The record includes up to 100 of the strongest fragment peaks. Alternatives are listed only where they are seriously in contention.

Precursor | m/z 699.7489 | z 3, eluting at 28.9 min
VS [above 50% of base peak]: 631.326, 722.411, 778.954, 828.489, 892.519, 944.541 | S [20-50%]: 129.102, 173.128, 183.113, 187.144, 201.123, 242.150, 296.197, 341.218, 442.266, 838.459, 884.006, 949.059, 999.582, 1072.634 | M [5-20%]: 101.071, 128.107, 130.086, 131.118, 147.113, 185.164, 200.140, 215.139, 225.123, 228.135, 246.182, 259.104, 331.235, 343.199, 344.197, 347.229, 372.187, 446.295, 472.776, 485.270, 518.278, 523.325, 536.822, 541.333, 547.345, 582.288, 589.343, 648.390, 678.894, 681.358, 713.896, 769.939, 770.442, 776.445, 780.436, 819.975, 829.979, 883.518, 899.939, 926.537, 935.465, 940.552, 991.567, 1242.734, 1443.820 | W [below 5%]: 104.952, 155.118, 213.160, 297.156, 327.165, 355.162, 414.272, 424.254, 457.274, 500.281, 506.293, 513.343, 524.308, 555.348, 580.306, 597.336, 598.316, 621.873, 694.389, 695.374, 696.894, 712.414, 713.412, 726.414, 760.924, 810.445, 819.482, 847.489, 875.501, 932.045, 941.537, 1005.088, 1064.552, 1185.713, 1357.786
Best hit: VTLQVISNGLKPAQTTVTVK (very high, 99%)
Modifications: none
Calculated monoisotopic mass: 2096.2205 Da
Source protein: Glycoside hydrolase family 2 sugar binding (Amuc_0290, B2UMS6)
Stretches of unproven order: none
Assignments: imm. Q = 101.07 | y1-H2O = 129.10 | y1-NH3 = 130.09 | y1 = 147.11 | a2 = 173.13 | b2-H2O = 183.11 | int(VI-CO) = 185.16 | int(QV-CO) = 200.14 | b2 = 201.12 | int(VI) = 213.16 | y4-NH3++ = 215.14 | int(QV) = 228.14 | int(LQ) = 242.15 | y2 = 246.18 | int(SNG) = 259.10 | b3-H2O = 296.20 | int(PAQ) = 297.16 | int(LQV) = 341.22 | int(TLQ) = 343.20 | y3 = 347.23 | int(ISNG) = 372.19 | a4 = 414.27 | b4 = 442.27 | y4 = 446.30 | y9++ = 472.78 | a5 = 513.34 | b5-H2O = 523.33 | b5-NH3 = 524.31 | y10++ = 536.82 | b5 = 541.33 | y5 = 547.35 | int(PAQTTV) = 598.32 | y12++ = 621.87 | y6 = 648.39 | y13++ = 678.89 | y14-H2O++ = 713.41 | y14-NH3++ = 713.90 | y14++ = 722.41 | y15-NH3++ = 770.44 | y7 = 776.45 | y15++ = 778.95 | y16-H2O++ = 819.48 | y16-NH3++ = 819.98 | y16++ = 828.49 | b8-NH3 = 838.46 | y8 = 847.49 | y17-H2O++ = 883.52 | y17-NH3++ = 884.01 | y17++ = 892.52 | b18++ = 926.54 | y18-NH3++ = 940.55 | y9 = 944.54 | y18++ = 949.06 | y19++ = 999.58 | y10 = 1072.63 | y11 = 1185.71 | y12 = 1242.73 | y14 = 1443.82

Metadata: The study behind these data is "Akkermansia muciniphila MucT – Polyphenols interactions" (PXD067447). This one is from Akkermansia muciniphila ATCC BAA-835. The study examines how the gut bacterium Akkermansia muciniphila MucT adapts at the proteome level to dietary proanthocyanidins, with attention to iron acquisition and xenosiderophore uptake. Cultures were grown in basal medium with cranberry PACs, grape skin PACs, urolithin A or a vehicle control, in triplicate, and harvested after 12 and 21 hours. Conditions of this sample: strain: MucT (ATCC BAA-835); material: cells; medium: basal medium; treatment: vehicle control; time: 12 h. Proteins were digested with trypsin. Instrument and fragmentation method: Orbitrap Exploris 480, HCD.